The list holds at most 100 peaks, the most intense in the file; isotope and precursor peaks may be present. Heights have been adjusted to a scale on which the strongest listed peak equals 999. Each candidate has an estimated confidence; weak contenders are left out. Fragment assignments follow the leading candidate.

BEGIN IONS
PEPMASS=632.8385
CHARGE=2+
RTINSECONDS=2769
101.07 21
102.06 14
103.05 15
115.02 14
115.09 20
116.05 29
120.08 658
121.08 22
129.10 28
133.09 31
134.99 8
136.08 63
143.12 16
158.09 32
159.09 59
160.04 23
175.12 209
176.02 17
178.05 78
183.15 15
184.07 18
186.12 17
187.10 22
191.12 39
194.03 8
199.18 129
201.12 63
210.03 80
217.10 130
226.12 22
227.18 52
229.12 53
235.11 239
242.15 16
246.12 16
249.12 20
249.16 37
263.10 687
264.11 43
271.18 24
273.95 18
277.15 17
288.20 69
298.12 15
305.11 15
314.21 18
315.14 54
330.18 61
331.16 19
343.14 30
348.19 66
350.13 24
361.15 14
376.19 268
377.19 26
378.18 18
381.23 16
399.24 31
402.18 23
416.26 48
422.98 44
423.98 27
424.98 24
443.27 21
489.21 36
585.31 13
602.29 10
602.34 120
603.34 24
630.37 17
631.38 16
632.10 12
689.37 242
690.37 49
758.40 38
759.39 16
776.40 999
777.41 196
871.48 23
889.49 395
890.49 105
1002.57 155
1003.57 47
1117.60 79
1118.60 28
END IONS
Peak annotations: y1 = 175.12, y2 = 288.20, y3 = 416.26, y4 = 602.34, y5 = 689.37, y6 = 776.40, y7 = 889.49, y8 = 1002.57, y9 = 1117.60, b2 = 263.10, b3 = 376.19, y1-NH3 = 158.09, y2-NH3 = 271.18, y3-NH3 = 399.24, y4-NH3 = 585.31, y6-H2O = 758.40, y7-H2O = 871.48, a2 = 235.11, a3 = 348.19, int. LL-CO = 199.18, int. LS = 201.12, int. LL = 227.18, int. DL = 229.12, int. QI = 242.15, int. LLS = 314.21, int. WQ = 315.14, int. SSW-H2O = 343.14, int. SSW = 361.15, int. SWQ = 402.18, int. SSWQ = 489.21, immonium Q = 101.07, immonium F = 120.08, immonium W = 159.09, immonium F M+1 = 121.08, b2 M+1 = 264.11, b3 M+1 = 377.19, y4 M+1 = 603.34, y5 M+1 = 690.37, y6 M+1 = 777.41, y7 M+1 = 890.49, y8 M+1 = 1003.57, y9 M+1 = 1118.60
Ranking:
1) FDLLSSWQIR (0.99)
Matched intensity: 82%
Backbone bonds with an ion: 9 of 9
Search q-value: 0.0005

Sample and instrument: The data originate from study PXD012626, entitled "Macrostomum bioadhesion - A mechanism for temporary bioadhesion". In terms of species, the sample is from Macrostomum lignano. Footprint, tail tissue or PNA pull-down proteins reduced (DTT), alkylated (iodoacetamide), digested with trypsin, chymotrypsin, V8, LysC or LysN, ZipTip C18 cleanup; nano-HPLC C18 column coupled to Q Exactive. Sample details: strain: DV1; material: adhesive footprints. Proteolysis was carried out with trypsin. Instrument: Q Exactive (fragmentation by HCD).